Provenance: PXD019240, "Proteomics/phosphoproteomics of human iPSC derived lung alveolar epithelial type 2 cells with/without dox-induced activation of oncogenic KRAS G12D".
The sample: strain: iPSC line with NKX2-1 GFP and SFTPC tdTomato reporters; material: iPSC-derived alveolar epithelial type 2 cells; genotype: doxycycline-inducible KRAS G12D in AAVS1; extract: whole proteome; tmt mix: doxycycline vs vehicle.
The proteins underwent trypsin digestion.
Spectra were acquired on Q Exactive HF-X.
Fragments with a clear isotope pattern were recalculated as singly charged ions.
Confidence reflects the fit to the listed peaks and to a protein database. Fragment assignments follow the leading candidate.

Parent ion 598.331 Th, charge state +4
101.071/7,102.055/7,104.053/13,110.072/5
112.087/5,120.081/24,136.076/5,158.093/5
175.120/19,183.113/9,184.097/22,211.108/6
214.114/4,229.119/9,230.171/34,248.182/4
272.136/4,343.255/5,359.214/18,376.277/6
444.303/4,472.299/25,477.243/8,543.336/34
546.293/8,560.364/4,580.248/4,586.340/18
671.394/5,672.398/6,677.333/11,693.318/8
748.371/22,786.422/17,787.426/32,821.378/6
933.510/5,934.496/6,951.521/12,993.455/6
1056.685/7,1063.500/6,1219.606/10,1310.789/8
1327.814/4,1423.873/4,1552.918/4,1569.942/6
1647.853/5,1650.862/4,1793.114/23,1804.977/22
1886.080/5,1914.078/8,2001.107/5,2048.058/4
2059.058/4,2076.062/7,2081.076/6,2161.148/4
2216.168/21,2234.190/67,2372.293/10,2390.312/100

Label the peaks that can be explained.
imm. Q 101.07, imm. E 102.06, imm. R-NH3 112.09, y1-NH3 158.09, y1 175.12, intact tag 230.17, y2-NH3 272.14, b1 343.26, y4 477.24, b3 586.34, y6 693.32, y7 821.38, b5 1056.69, y9 1063.50, y10 1219.61, b7-NH3 1310.79, b7 1327.81, b8-NH3 1423.87, b9-NH3 1552.92, b9 1569.94, y13 1804.98, a12 1886.08, b12 1914.08, b13 2001.11, y15 2048.06, precursor 2390.31

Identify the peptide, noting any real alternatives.
* (+229.16)-LQDLK(+229.16)DRLEQSESTNR - 99%

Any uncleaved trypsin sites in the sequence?
Uncut after K5 and R7; total 2.

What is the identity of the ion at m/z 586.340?
m/z 586.340 is identified as b3, representing the first 3 residues (LQD), charge 1+.

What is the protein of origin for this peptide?
Outer dense fiber protein 2 (ODF2, Q5BJF6), residues 776 to 791.

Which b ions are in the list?
b1, b3, b5, b7, b9, b12 and b13.